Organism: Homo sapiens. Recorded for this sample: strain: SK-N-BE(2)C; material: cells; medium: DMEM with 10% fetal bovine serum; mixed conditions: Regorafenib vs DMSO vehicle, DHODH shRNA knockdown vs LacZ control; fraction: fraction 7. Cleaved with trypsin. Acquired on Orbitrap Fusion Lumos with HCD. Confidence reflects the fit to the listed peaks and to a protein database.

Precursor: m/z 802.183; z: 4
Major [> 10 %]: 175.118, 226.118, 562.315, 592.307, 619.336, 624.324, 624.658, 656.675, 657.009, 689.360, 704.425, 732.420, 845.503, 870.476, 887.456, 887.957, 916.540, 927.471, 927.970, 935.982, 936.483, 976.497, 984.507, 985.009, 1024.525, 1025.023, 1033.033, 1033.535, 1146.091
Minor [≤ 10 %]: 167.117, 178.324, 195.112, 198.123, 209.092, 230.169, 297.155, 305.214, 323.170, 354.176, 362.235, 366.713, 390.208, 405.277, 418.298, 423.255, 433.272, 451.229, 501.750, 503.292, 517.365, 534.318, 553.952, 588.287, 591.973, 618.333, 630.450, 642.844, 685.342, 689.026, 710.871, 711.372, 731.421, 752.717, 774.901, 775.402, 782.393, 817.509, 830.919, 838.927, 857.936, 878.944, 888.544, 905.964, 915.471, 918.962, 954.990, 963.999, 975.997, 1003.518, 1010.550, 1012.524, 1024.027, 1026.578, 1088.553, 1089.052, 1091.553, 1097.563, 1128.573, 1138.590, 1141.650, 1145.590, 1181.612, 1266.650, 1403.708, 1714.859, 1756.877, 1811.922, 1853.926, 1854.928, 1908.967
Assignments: 175.118: y1 +R, 390.208: y4 +GSA, 503.292: y5 +I, 870.476: y10, 1026.578: y11 +R, 710.871: y14++ +HQE, 774.901: y15++ +Q, 838.927: y16++ +Q, 887.456: y17++ +P, 591.973: y17+++, 935.982: y18++ +P, 624.324: y18+++, 984.507: y19++ +P, 656.675: y19+++, 1033.033: y20++ +P, 689.026: y20+++, 1145.590: y22++ +PQ, 362.235: b1 +[TMTpro]-G, 433.272: b2 +A, 562.315: b3 +E, 619.336: b4 +G, 732.420: b5 +I, 845.503: b6 +L, 916.540: b7 +A, 1141.650: b9 +PQ, 1138.590: y12-NH3, 1266.650: y13-NH3, 1403.708: y14-NH3, 1756.877: y17-NH3, 878.944: y17-NH3++, 1853.926: y18-NH3, 927.471: y18-NH3++, 975.997: y19-NH3++, 1024.027: y20-H2O++, 1024.525: y20-NH3++, 1088.553: y21-NH3++, 405.277: a2, 534.318: a3, 704.425: a5, 817.509: a6, 888.544: a7, 167.117: internal PP-CO, 195.112: internal PP, 198.123: internal PQ-CO, 226.118: internal PQ, 297.155: internal APQ, 323.170: internal PQP, 354.176: internal PQQ, 451.229: internal PPQQ, 588.287: internal PPQQH, 685.342: internal PPPQQH, 305.214: cleaved tag, 592.307: y17+++ M+1, 624.658: y18+++ M+1, 657.009: y19+++ M+1, 689.360: y20+++ M+1, 711.372: y14++ M+1, 775.402: y15++ M+1, 887.957: y17++ M+1, 927.970: y18-NH3++ M+1, 936.483: y18++ M+1, 985.009: y19++ M+1, 1025.023: y20-NH3++ M+1, 1089.052: y21-NH3++ M+1, 1854.928: y18-NH3 M+1
Rank 1: [TMTpro]-GAEGILAPQPPPPQQHQERPGAAAIGSAR
Match probability: 0.99
PTMs: a TMTpro tag on the N-terminus
Molecular formula: C133[13C]7H226N42[15N]2O42
Theoretical neutral mass: 3204.7077 Da
Bond coverage: 19 of 28
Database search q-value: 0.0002
Source protein: Ataxin-2-like protein (ATXN2L, Q8WWM7)
Position in protein: 72-100